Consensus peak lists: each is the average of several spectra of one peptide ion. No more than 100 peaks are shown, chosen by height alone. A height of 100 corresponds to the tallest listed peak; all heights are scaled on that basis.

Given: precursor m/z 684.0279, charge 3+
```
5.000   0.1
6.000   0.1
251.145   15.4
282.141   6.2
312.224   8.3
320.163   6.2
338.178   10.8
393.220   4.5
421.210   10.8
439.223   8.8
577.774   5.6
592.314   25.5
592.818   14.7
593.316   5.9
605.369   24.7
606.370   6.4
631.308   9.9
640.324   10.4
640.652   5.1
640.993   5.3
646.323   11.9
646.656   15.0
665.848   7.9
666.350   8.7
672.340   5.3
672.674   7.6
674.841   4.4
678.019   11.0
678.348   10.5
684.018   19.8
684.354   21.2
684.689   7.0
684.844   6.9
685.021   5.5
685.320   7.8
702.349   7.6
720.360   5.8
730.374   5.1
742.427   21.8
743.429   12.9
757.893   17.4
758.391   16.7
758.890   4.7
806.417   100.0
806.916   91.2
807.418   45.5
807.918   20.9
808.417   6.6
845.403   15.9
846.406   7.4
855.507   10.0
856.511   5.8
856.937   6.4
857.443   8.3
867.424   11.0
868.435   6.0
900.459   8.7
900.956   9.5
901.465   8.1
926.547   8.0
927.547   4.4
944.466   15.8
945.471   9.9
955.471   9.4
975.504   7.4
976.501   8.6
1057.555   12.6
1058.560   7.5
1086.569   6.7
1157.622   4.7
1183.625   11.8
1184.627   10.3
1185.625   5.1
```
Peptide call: LHSTPPSFPC[+57.0215]ALHAVFLR [99%]
PTMs: carbamidomethylation on C10; Elemental formula: C95H144N26O23S; Theoretical neutral mass: 2049.0618 Da; Intensity explained: 79%; Cleavages seen: 12 of 17
Identified fragments: 605.37 y5; 742.43 y6; 855.51 y7; 926.55 y8; 1086.57 y9; 1183.63 y10; 592.31 y10++; 665.85 y11++; 757.89 y13++; 806.42 y14++; 856.94 y15++; 900.46 y16++; 646.32 y17+++; 251.15 b2; 338.18 b3; 439.22 b4; 720.36 b7; 867.42 b8; 320.16 b3-H2O; 421.21 b4-H2O; 702.35 b7-H2O; 678.02 prec-H2O+++; 684.02 prec+++; 282.14 int(PPS); 393.22 int(ALHA); 592.82 y10++ iso1; 593.32 y10++ iso2; 606.37 y5 iso1; 646.66 y17+++ iso1; 666.35 y11++ iso1; 678.35 prec-H2O+++ iso1; 684.35 prec+++ iso1; 684.69 prec+++ iso2; 685.02 prec+++ iso3; 743.43 y6 iso1; 758.39 y13++ iso1; 758.89 y13++ iso2; 806.92 y14++ iso1; 807.42 y14++ iso2; 807.92 y14++ iso3; 856.51 y7 iso1; 857.44 y15++ iso1; 868.44 b8 iso1; 900.96 y16++ iso1; 901.47 y16++ iso2; 927.55 y8 iso1; 1184.63 y10 iso1; 1185.63 y10 iso2

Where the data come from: Source organism: Zea mays. Fragmentation was done with CID.